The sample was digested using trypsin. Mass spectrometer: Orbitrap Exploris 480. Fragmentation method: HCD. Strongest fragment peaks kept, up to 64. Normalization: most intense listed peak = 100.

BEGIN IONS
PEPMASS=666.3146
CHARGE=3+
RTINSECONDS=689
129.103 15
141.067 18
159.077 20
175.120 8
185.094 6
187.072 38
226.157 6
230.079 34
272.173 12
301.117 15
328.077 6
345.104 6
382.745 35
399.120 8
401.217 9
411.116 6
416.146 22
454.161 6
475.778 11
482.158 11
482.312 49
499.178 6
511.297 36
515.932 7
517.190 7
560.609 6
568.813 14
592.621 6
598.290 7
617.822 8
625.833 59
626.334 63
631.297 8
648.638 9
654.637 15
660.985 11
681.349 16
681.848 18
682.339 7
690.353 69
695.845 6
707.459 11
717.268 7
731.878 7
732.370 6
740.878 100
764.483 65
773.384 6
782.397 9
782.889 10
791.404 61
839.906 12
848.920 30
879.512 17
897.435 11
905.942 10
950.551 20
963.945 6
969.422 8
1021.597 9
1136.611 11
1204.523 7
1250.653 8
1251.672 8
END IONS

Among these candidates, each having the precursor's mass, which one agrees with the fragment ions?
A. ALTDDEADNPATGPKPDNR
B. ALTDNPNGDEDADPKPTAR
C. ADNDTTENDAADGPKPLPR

C, sequence ADNDTTENDAADGPKPLPR. b and y ions matched in the spectrum: 1 for A, 1 for B and 24 for C.

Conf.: very strong
Ion assignments: 159.077 (a2), 175.120 (y1), 187.072 (b2), 226.157 (int. PK), 230.079 (int. DN), 272.173 (y2), 301.117 (b3), 345.104 (int. DND), 382.745 (y7++), 399.120 (b4-NH3), 416.146 (b4), 475.778 (y9++), 482.312 (y4), 499.178 (b5-H2O), 511.297 (y10++), 517.190 (b5), 568.813 (y11++), 625.833 (y12++), 626.334 (y12++ iso1), 681.349 (y13-H2O++), 681.848 (y13-NH3++), 690.353 (y13++), 707.459 (y6), 731.878 (y14-H2O++), 732.370 (y14-NH3++), 740.878 (y14++), 764.483 (y7), 782.397 (y15-H2O++), 782.889 (y15-NH3++), 791.404 (y15++), 839.906 (y16-H2O++), 848.920 (y16++), 879.512 (y8), 897.435 (y17-NH3++), 905.942 (y17++), 950.551 (y9), 1021.597 (y10), 1136.611 (y11), 1250.653 (y12)